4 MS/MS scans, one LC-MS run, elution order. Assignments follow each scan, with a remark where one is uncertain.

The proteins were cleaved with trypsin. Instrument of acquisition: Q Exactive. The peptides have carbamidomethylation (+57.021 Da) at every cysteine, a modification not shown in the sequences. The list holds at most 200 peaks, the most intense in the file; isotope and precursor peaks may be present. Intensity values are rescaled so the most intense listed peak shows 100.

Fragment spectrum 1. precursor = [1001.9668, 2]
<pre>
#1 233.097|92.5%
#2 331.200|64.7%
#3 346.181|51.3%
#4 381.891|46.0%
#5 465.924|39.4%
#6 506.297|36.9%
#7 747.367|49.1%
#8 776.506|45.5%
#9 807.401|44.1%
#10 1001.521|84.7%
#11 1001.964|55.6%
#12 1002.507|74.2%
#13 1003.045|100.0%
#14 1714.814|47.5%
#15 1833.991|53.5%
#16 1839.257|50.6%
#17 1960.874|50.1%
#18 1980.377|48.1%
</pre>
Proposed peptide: TMIVHDDVESEPAM[Oxidation]TPSK [60%]
Fragment assignments: 233.10 is b2 | 331.20 is y3 | 1001.96 is parent^2 | 346.18 is b3 | 747.37 is y7

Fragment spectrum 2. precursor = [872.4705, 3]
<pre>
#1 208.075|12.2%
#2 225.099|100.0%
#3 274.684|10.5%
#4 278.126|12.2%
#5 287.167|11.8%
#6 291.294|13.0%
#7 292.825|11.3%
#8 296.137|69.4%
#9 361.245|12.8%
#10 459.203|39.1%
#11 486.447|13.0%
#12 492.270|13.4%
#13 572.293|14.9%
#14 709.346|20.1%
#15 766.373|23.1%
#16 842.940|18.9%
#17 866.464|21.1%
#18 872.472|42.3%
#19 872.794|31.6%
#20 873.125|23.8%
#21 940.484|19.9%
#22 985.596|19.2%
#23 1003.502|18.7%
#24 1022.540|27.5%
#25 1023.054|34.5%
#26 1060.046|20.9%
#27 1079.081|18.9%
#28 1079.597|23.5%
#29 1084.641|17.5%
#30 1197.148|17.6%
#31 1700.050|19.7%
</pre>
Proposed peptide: SHAYIHSVQFSHHVFLNLHTLK [90%]
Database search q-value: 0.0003
Fragment assignments: 225.10 is b2 | 296.14 is b3 | 459.20 is b4 | 1022.54 is y17^2 | 766.37 is b13^2 | 866.46 is parent-18^3 | 709.35 is b6 | 985.60 is y8 | 1079.08 is y18^2 | 1084.64 is y9 | 572.29 is b5 | 361.25 is y3 | 278.13 is b3-18

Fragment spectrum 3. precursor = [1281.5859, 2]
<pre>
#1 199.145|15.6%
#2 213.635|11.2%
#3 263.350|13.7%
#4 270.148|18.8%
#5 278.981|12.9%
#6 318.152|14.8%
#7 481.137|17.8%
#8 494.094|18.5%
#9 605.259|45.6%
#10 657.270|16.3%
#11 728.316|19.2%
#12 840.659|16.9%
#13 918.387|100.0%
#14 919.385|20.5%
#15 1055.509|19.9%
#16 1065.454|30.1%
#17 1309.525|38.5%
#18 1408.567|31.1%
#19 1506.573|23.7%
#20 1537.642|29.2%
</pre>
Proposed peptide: VVVPATEEEAEVDEFPTDGEEDR [90%]
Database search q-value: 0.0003
Fragment assignments: 918.39 is y8 | 605.26 is y5 | 1309.53 is y11 | 1065.45 is y9 | 1537.64 is y13 | 919.39 is y8 13C | 270.15 is internal PAT | 199.15 is b2

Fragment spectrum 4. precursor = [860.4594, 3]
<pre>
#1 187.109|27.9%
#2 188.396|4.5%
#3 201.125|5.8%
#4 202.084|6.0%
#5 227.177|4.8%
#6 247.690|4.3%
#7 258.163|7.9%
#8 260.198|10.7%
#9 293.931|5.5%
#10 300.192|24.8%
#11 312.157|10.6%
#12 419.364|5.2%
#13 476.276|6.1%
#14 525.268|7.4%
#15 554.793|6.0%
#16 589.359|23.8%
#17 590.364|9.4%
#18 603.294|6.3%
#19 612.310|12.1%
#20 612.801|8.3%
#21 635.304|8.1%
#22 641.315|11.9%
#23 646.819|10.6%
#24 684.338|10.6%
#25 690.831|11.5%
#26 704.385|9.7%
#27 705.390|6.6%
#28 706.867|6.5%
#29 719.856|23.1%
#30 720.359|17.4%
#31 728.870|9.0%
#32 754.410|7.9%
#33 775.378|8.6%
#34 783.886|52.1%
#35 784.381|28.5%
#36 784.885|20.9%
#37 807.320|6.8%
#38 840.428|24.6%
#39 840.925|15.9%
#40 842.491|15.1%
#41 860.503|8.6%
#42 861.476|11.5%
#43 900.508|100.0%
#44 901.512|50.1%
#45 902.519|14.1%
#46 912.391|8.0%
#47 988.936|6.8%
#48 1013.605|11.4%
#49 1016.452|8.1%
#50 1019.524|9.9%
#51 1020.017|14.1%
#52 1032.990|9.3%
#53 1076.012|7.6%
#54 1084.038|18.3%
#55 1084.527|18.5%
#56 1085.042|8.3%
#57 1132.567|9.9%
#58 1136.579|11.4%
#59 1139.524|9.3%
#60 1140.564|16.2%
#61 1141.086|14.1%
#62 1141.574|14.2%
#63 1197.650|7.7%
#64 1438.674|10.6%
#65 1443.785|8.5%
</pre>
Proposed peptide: SVILEGDREHSSGAQIPVDLSELK [99%]
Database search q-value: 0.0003
Fragment assignments: 900.51 is y8 | 783.89 is b15^2 | 901.51 is y8 13C | 784.38 is b15^2 13C | 187.11 is b2 | 300.19 is b3 | 840.43 is b16^2 | 589.36 is y5 | 719.86 is b14^2 | 784.89 is b15^2 13C2 | 1084.04 is y20^2 | 720.36 is b14^2 13C | 840.93 is b16^2 13C | 902.52 is y8 13C2 | 1020.02 is y19^2 13C | 612.31 is b11^2 | 1136.58 is b10 | 1013.61 is y9 | 260.20 is y2 | 646.82 is b12-18^2 | 684.34 is b13^2 | 312.16 is internal PVD | 1019.52 is y19^2 | 704.39 is y6 | 590.36 is y5 13C | 775.38 is b15-17^2 | 1443.79 is y14 | 705.39 is y6 13C | 476.28 is y4 | 201.13 is internal LS | 227.18 is internal IL